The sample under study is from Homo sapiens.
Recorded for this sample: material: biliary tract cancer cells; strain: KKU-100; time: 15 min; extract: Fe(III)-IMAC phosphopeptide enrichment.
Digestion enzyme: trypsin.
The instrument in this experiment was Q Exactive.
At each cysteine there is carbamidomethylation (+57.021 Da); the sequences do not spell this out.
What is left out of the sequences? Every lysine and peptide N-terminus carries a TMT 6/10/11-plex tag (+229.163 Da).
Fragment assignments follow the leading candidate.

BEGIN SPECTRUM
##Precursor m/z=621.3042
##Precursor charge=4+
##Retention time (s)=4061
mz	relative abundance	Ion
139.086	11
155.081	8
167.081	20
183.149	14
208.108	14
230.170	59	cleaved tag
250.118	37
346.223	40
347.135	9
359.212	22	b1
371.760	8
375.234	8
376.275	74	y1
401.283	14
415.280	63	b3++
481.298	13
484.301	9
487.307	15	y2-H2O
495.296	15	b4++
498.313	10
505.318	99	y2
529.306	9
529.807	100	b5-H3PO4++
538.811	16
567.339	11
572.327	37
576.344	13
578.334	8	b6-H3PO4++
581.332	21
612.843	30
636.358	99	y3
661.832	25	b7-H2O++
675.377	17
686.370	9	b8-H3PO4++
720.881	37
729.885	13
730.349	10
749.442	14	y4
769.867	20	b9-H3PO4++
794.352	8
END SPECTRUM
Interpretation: EIKCS(+79.97)PSES(+79.97)PLMEK
Conf.: 0.70
Could also be: EIKCS(+79.97)PS(+79.97)ESPLMEK (prob. 0.20)
Positional isomers that this scan does not fully resolve.
Source protein: Sodium-dependent phosphate transporter 1 (SLC20A1, Q8WUM9) | Neutral mass: 2481.188 Da